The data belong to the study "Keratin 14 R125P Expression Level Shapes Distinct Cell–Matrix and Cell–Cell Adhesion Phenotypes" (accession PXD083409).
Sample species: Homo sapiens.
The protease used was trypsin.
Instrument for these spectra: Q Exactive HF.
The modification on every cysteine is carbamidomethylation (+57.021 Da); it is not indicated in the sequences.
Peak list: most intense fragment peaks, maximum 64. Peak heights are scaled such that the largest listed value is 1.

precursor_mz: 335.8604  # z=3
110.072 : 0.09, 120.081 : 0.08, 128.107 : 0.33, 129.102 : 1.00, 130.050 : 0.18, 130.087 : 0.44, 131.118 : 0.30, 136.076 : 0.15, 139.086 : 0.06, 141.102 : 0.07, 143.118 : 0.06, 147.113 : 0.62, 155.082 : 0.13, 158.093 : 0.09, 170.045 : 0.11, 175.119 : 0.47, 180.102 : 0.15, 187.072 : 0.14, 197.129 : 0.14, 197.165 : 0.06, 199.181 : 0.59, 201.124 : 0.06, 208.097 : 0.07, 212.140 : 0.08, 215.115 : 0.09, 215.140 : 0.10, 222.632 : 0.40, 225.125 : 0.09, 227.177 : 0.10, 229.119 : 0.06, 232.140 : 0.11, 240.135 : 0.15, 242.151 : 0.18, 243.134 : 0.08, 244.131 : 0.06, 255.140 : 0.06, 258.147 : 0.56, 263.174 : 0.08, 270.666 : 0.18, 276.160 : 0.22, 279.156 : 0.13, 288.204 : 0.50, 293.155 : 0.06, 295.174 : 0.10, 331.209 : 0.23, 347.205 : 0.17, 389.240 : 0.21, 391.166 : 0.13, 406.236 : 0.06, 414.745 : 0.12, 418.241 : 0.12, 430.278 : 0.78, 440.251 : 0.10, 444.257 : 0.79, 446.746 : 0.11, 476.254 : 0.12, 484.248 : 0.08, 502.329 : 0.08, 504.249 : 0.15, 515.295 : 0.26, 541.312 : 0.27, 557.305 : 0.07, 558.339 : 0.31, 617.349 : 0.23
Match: IM(ox)KDILEK 98%
Mods: oxidation on M2; Monoisotopic mass: 1004.5576 Da; Precursor error: +1.7 ppm; Matched intensity: 31%; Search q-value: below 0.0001; Protein: Heat shock protein HSP 90-alpha (HSP90AA1, P07900)
Interpreted peaks: 129.102: y1-H2O | 130.087: y1-NH3 | 147.113: y1 | 197.129: b2-CH4SO | 258.147: y2-H2O | 276.160: y2 | 389.240: y3 | 414.745: y7-CH4SO++ | 440.251: b4-CH4SO | 446.746: y7++ | 476.254: a4 | 502.329: y4 | 504.249: b4 | 617.349: y5